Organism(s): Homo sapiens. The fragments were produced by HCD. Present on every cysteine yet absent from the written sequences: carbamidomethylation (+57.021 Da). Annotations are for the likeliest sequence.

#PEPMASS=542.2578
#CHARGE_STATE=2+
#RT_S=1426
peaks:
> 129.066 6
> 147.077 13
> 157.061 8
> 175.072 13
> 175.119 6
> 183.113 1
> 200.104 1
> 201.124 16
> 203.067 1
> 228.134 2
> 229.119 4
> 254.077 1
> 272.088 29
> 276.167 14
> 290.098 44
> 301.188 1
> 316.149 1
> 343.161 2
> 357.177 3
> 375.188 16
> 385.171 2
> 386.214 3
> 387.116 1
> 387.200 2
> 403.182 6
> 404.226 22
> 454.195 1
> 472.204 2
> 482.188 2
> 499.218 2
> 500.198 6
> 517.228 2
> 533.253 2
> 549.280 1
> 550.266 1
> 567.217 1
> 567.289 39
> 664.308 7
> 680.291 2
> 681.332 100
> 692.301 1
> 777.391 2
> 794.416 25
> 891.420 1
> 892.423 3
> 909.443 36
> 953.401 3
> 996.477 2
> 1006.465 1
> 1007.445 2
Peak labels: 175.119 (y(1)) | 276.167 (y(2)) | 404.226 (y(3)) | 567.289 (y(4)) | 681.332 (y(5)) | 794.416 (y(6)) | 909.443 (y(7)) | 996.477 (y(8)) | 175.072 (b(2)) | 290.098 (b(3)) | 403.182 (b(4)) | 517.228 (b(5)) | 680.291 (b(6)) | 386.214 (y(3)-H2O) | 387.200 (y(3)-NH3) | 549.280 (y(4)-H2O) | 550.266 (y(4)-NH3) | 664.308 (y(5)-NH3) | 777.391 (y(6)-NH3) | 892.423 (y(7)-NH3) | 157.061 (b(2)-H2O) | 272.088 (b(3)-H2O) | 385.171 (b(4)-H2O) | 499.218 (b(5)-H2O) | 500.198 (b(5)-NH3) | 147.077 (a(2)) | 375.188 (a(4)) | 533.253 (precursor-H2O²⁺) | 201.124 (internal DI-CO) | 203.067 (internal SD) | 228.134 (internal IN) | 229.119 (internal DI) | 316.149 (internal SDI) | 343.161 (internal DIN)
Possible sequences:
* SSDINYQTR 0.99
Molecular formula: C44H70N14O18
Error: +1.7 ppm
Backbone bonds with an ion: 8 of 8
Organism: Homo sapiens
Measured neutral mass: 1082.501 Da
Stretches of unproven order: none